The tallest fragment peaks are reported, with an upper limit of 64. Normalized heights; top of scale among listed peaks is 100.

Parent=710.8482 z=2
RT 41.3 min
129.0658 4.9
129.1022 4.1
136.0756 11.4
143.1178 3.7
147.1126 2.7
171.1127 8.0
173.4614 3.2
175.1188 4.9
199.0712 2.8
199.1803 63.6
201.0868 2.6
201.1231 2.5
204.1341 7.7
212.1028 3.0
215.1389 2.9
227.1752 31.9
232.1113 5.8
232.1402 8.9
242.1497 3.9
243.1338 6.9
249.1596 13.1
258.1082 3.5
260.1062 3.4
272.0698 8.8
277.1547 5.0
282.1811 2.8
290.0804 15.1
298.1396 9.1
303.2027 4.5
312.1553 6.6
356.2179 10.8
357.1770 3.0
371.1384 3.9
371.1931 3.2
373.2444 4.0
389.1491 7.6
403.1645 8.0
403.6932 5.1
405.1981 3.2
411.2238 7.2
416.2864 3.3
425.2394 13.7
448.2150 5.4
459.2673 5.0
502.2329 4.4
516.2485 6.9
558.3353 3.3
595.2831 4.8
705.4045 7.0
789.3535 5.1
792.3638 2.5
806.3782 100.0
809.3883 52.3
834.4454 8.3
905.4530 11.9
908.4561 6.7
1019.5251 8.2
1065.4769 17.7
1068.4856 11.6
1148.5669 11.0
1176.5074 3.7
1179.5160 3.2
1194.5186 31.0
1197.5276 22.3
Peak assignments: y1 at 175.12, a2 at 199.18, PN internal at 212.10, IE-28 internal at 215.14, b2 at 227.18, C[Carbamidomethyl]V-28 internal at 232.11, y2 at 232.14, IE internal at 243.13, C[Carbamidomethyl]V internal at 260.11, EC[Carbamidomethyl]-18 internal at 272.07, EC[Carbamidomethyl] internal at 290.08, b3 at 356.22, EC[Carbamidomethyl]V-18 internal at 371.14, EC[Carbamidomethyl]V internal at 389.15, IEC[Carbamidomethyl] internal at 403.16, y7^2 at 403.69, y4 at 448.22, IEC[Carbamidomethyl]V internal at 502.23, b4 at 516.25, y5 at 595.28, y7-17 at 789.35, y7 at 806.38, b7-17 at 809.39, y8 at 905.45, y9 at 1065.48, y10-18 at 1176.51, y10 at 1194.52
Peptide: IIEC[Carbamidomethyl]VPNFSEGR
Estimated confidence: uncertain
Also possible: LIEC[Carbamidomethyl]VPNFSEGR (uncertain)

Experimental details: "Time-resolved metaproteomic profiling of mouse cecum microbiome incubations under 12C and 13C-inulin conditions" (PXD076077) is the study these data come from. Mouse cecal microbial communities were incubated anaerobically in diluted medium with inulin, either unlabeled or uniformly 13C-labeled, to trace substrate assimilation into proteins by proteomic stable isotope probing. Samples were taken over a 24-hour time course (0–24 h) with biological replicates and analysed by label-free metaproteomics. Proteins were proteolysed with trypsin. Which instrument and fragmentation? Orbitrap Fusion and HCD.